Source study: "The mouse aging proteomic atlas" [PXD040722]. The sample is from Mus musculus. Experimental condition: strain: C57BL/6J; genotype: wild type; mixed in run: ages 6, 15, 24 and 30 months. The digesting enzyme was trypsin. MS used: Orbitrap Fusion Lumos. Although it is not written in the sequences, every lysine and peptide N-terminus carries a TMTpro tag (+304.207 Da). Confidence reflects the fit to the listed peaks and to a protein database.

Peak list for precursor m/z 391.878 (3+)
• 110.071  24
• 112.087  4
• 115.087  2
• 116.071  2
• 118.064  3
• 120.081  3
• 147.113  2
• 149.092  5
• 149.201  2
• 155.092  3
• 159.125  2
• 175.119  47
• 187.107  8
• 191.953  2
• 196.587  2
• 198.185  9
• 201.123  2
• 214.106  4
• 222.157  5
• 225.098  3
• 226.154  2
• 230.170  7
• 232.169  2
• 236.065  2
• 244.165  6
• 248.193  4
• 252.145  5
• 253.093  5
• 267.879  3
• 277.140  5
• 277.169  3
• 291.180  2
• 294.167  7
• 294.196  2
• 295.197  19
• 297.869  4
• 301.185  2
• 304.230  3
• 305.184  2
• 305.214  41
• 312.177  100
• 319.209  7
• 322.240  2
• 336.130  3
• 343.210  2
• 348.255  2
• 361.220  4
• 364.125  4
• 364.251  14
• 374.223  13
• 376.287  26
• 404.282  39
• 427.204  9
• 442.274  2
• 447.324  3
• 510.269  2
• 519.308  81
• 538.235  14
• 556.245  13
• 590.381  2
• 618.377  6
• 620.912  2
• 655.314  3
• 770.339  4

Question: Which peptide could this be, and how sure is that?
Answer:
1. VDVEDHR (99%)

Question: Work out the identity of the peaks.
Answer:
- 312.177: y2
- 519.308: b2
- 175.119: y1
- 305.214: intact tag
- 404.282: b1
- 376.287: a1
- 110.071: H immonium
- 538.235: y4-H2O
- 556.245: y4
- 427.204: y3
- 294.167: y2-H2O
- 618.377: b3
- 253.093: int(DH)
- 214.106: y3^2
- 112.087: R-NH3 immonium
- 770.339: y6
- 655.314: y5
- 225.098: int(DH-CO)
- 590.381: a3

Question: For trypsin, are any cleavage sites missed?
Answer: Count: 0.

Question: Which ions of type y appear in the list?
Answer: y1, y2, y3, y4, y5 and y6.

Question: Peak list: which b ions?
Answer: b1, b2 and b3.

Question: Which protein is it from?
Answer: C-type lectin domain family 10 member A (Clec10a, P49300), residues 102 to 108 (not unique: other genes encoding it, 2).